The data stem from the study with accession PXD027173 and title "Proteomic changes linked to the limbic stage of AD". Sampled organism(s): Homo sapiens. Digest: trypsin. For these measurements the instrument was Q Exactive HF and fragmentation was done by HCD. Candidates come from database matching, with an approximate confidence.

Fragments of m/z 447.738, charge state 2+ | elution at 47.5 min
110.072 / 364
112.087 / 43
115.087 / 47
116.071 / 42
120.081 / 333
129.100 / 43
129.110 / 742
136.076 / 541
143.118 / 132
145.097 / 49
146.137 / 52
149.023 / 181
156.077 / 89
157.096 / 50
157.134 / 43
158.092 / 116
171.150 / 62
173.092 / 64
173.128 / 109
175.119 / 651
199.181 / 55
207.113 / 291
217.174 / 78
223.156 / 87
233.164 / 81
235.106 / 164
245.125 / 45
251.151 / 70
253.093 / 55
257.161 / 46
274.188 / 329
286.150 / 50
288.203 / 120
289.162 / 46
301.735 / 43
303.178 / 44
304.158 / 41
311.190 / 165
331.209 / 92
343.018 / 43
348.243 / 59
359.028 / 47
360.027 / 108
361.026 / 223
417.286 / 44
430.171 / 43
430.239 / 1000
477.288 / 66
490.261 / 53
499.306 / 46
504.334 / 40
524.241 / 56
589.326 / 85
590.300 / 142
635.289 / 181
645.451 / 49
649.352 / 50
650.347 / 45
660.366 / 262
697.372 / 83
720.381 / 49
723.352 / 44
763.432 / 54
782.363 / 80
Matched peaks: 175.119 is y1, 274.188 is y2, 490.261 is y4, 589.326 is y5, 660.366 is y6, 235.106 is b2, 158.092 is y1-NH3, 257.161 is y2-NH3, 207.113 is a2, 112.087 is imm(R-NH3), 136.076 is imm(Y)
Suggested sequence: AYAVTDVR
Est. probability: 0.99
Alternatives: none in contention
Share of listed intensity explained: 30%
Source protein: Calpain-5 (CAPN5, O15484)
Protein positions: 253-260
Taxon: Homo sapiens
Neutral mass: 893.461 Da
Specificity: one end was not made by the enzyme
Residues the ladder does not order: A1-Y2, T5-D6